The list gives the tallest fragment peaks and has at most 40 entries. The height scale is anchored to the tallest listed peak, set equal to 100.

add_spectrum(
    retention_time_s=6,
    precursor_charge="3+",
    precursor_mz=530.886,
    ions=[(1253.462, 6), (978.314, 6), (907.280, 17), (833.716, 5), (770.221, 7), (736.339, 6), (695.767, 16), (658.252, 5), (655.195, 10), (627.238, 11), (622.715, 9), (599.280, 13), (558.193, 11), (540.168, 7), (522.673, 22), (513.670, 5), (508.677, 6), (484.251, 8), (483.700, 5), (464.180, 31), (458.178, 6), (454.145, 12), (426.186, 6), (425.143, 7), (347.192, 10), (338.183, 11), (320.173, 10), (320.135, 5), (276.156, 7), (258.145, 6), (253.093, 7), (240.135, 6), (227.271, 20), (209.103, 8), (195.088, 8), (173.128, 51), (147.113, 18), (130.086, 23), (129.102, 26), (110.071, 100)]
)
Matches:
1) SIHGDDDDHDHAEK	0.99
Mods: none; Formula: C63H91N21O28; Calculated mass: 1589.6342 Da; Bond coverage: 10 of 13; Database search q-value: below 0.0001; Order not shown by the fragments: S1-I2, G4-D6
What each peak is: 110.07 (immonium H); 173.13 (a2); 464.18 (y12^3); 129.10 (y1-18); 130.09 (y1-17); 147.11 (y1); 695.77 (y12^2); 599.28 (y5); 627.24 (y11^2); 338.18 (b3); 347.19 (y3); 320.17 (b3-18); 209.10 (HA internal); 195.09 (HG internal); 484.25 (y4); 425.14 (HGDD internal); 276.16 (y2); 253.09 (DH internal); 426.19 (y7^2); 258.15 (y2-18); 736.34 (y6); 1253.46 (y11); 483.70 (y8^2); 658.25 (b12^2)

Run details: Digestion enzyme: trypsin. The peptide ions were fragmented by HCD.